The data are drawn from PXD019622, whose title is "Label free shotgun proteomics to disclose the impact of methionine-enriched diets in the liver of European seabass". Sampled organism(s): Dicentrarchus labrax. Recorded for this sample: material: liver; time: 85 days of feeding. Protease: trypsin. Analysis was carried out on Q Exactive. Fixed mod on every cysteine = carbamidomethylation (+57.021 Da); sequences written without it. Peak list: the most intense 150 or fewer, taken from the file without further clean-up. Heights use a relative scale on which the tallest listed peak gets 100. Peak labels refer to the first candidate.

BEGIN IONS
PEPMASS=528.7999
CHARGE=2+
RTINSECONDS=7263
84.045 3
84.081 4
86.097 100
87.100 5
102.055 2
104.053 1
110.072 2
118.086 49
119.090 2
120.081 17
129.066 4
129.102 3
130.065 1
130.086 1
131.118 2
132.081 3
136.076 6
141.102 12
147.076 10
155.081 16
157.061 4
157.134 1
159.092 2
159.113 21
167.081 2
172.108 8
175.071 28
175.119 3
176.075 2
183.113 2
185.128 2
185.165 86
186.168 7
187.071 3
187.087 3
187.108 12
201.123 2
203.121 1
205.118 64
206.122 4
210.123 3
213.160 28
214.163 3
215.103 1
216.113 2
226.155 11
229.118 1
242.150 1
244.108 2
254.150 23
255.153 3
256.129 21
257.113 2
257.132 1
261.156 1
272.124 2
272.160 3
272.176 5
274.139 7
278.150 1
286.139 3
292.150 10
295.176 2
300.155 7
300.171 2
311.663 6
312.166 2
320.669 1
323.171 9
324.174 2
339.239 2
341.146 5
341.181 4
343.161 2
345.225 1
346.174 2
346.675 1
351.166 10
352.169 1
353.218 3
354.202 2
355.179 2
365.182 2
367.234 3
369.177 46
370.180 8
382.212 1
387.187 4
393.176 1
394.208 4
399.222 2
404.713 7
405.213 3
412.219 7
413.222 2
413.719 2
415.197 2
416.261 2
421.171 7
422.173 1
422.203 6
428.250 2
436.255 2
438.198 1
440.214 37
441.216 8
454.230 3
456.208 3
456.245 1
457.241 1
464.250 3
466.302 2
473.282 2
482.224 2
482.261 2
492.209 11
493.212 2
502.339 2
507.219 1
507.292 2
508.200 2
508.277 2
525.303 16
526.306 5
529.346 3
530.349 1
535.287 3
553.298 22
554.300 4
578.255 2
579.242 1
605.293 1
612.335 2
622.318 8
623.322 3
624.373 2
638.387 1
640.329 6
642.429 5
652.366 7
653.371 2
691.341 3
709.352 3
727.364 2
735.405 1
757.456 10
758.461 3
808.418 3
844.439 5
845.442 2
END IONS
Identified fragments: 86.097: immonium L/I; 185.165: a2; 205.118: y2; 118.086: y1; 369.177: PGVD internal; 440.214: PGVDA internal; 213.160: b2; 175.071: SS internal; 254.150: PGV internal; 553.298: PGVDAL internal; 155.081: PG internal; 187.108: y2-H2O; 292.150: y3; 147.076: SS-CO internal; 441.216: PGVDA internal isotope; 370.180: PGVD internal isotope; 300.155: DAL internal; 274.139: y3-H2O; 652.366: b7; 186.168: a2 isotope; 844.439: y9; 87.100: immonium L/I isotope; 554.300: PGVDAL internal isotope; 206.122: y2 isotope; 157.061: SS-H2O internal; 387.187: DALS internal; 286.139: VDA internal; 187.071: DA internal; 272.160: ALS internal; 255.153: PGV internal isotope; 367.234: b4; 214.163: b2 isotope; 653.371: b7 isotope; 399.222: VDAL internal; 119.090: y1 isotope; 183.113: LS-H2O internal; 624.373: a7; 272.124: GVD internal; 201.123: LS internal; 185.128: AL internal; 339.239: a4; 343.161: GVDA internal; 176.075: SS internal isotope; 845.442: y9 isotope; 466.302: b5; 215.103: VD internal; 157.134: AL-CO internal
Putative peptide: VLPGVDALSSV
Assignment confidence: 99%
Also possible: none
Mods: none | Formula: C47H81N11O16 | Share of listed intensity explained: 63% | Backbone bonds with an ion: 7 of 10 | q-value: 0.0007 | From protein: Phosphoglycerate kinase (pgk1, A0A8C4IFY6) | Neutral mass: 1055.585 Da | Order not fixed by the main ion series: V1-L2, P3-G4, D6-A7
Further peaks fit a co-eluting peptide: LWDLLLQR (2+), giving 175.119: y1; 300.171: b2; 415.197: b3; 416.261: y3; 529.346: y4; 642.429: y5; 757.456: y6